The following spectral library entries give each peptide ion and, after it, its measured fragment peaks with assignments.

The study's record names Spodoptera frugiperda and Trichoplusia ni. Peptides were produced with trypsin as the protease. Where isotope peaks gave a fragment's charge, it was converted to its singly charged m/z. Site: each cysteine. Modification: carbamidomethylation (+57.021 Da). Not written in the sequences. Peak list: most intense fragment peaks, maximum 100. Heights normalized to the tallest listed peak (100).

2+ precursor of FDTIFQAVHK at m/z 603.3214
110.072, 25% H immonium / 120.081, 100% F immonium / 129.102, 17% y1-H2O
130.086, 12% y1-NH3 / 133.043, 3% / 133.061, 3%
136.076, 8% / 140.070, 5% / 143.118, 3%
147.113, 18% y1 / 156.077, 8% / 157.134, 2%
158.092, 4% / 165.103, 3% / 168.066, 3%
169.134, 8% / 173.129, 4% / 175.119, 11%
183.113, 4% / 185.093, 4% / 185.165, 5%
187.109, 3% / 187.144, 31% int TI-CO / 191.118, 6%
197.128, 6% int TI-H2O / 199.072, 2% int DT-H2O / 199.108, 11%
199.181, 4% / 200.139, 4% / 201.123, 6%
203.102, 13% / 207.113, 2% / 211.144, 2%
213.086, 3% / 213.160, 2% / 215.139, 10% int TI
217.081, 4% int DT / 217.098, 14% / 217.134, 2%
227.103, 10% / 227.175, 4% / 228.133, 3%
229.118, 8% / 231.097, 8% / 233.165, 2%
235.108, 22% a2 / 237.135, 7% int VH / 245.128, 3%
248.151, 3% / 263.103, 52% b2 / 266.161, 27% y2-H2O
276.134, 14% int FQ / 284.125, 13% / 284.172, 48% y2
307.143, 12% / 308.174, 4% int AVH / 312.155, 6%
320.124, 3% / 342.201, 4% / 346.138, 26% b3-H2O
347.173, 11% int FQA / 364.150, 25% b3 / 369.216, 6%
375.206, 3% / 383.240, 9% y3 / 389.221, 3% int IFQ
397.208, 4% / 416.262, 7% / 418.248, 2%
420.230, 4% / 431.227, 7% / 446.239, 4% int FQAV
449.243, 2% / 454.279, 13% y4 / 459.218, 4%
482.295, 2% / 521.274, 7% y9-NH3^2 / 543.293, 3%
555.309, 4% / 564.326, 4% / 565.311, 7% y5-NH3
582.338, 6% y5 / 583.295, 7% / 601.313, 3%
611.315, 2% / 628.341, 11% / 634.360, 7%
696.387, 2% / 699.379, 13% / 711.395, 4%
729.403, 53% y6 / 729.408, 3% / 747.444, 3%
812.463, 12% / 842.487, 11% y7 / 925.544, 2%
943.536, 9% y8 / 982.567, 14% / 1058.565, 5% y9
1111.612, 5%
ID confidence: 0.99

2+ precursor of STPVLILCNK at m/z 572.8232
110.072, 32% / 113.071, 2% / 115.087, 3%
116.071, 23% / 120.081, 11% / 129.102, 18% y1-H2O
130.086, 5% y1-NH3 / 133.043, 4% C(cam) immonium / 133.061, 5%
136.076, 7% / 136.087, 5% / 143.082, 17%
146.060, 4% / 147.113, 8% y1 / 157.134, 5%
158.092, 4% / 161.092, 18% a2 / 166.061, 6%
169.134, 90% / 174.055, 28% / 175.119, 28%
180.077, 5% / 181.109, 4% / 185.128, 8%
185.164, 2% / 189.087, 11% b2 / 197.128, 52%
199.180, 7% / 207.088, 3% / 207.113, 9%
208.072, 6% / 209.106, 4% / 213.160, 3%
216.098, 2% / 225.098, 25% / 226.119, 5%
227.175, 9% / 234.145, 3% / 235.083, 17%
236.066, 17% / 239.114, 2% / 244.129, 4% y2-NH3
253.093, 100% / 256.165, 7% / 261.155, 22% y2
267.113, 9% / 268.130, 6% b3-H2O / 274.122, 7%
288.202, 4% / 306.119, 9% / 310.212, 30% int PVL
324.130, 17% / 326.243, 2% int VLI / 334.103, 18%
340.257, 5% int LIL / 374.204, 4% / 381.150, 5%
385.206, 3% b4 / 387.207, 4% int ILC / 395.302, 6%
403.176, 2% y3-H2O / 404.160, 9% y3-NH3 / 418.245, 3%
421.185, 29% y3 / 422.241, 3% / 423.296, 9% int PVLI
435.271, 6% / 455.187, 2% / 502.263, 7%
517.243, 3% y4-NH3 / 523.311, 2% / 534.270, 35% y4
548.266, 3% / 549.323, 3% / 566.260, 5%
625.294, 4% / 630.323, 2% y5-NH3 / 647.354, 26% y5
649.330, 8% / 650.360, 15% / 661.350, 3%
713.328, 5% / 743.410, 2% y6-NH3 / 746.401, 5%
748.401, 4% / 760.437, 53% y6 / 763.449, 6%
774.437, 5% / 780.430, 3% / 803.441, 3%
820.467, 47% / 843.453, 13% / 859.506, 15% y7
874.484, 3% / 889.476, 4% / 891.503, 65%
908.486, 3% / 956.560, 14% y8 / 1028.563, 4%
1108.557, 3%
ID confidence: 0.99